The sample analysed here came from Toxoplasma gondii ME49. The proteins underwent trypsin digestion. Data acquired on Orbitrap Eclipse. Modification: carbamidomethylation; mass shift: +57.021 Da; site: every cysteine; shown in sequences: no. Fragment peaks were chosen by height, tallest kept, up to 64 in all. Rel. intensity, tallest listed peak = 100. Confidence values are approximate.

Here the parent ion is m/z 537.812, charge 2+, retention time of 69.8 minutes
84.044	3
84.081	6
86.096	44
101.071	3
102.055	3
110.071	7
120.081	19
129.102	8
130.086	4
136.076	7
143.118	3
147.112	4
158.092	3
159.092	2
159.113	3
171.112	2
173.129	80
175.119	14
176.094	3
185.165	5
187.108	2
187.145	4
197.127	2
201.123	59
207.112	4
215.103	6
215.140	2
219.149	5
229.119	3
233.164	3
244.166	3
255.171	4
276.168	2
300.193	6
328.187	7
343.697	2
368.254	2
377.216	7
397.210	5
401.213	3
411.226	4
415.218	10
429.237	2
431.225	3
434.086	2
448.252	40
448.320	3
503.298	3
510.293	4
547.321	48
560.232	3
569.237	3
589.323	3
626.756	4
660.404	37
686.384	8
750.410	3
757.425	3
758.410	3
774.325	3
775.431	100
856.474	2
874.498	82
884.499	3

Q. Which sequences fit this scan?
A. SLVDLVATTR
How sure: very high

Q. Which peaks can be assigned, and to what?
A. 775.431 -> y7; 874.498 -> y8; 173.129 -> a2; 201.123 -> b2; 547.321 -> y5; 86.096 -> imm(L/I); 448.252 -> y4; 660.404 -> y6; 175.119 -> y1; 415.218 -> b4; 377.216 -> y3; 328.187 -> int LVD; 300.193 -> b3; 215.103 -> int VD; 397.210 -> b4-H2O; 510.293 -> b5-H2O; 757.425 -> y7-H2O; 229.119 -> int DL; 431.225 -> y4-NH3; 143.118 -> int VA-CO; 158.092 -> y1-NH3; 758.410 -> y7-NH3; 187.108 -> int VD-CO; 276.168 -> y2; 429.237 -> y8-NH3++; 171.112 -> int VA

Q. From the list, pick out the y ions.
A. y1, y2, y3, y4, y5, y6, y7 and y8.

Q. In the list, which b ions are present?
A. b2, b3 and b4.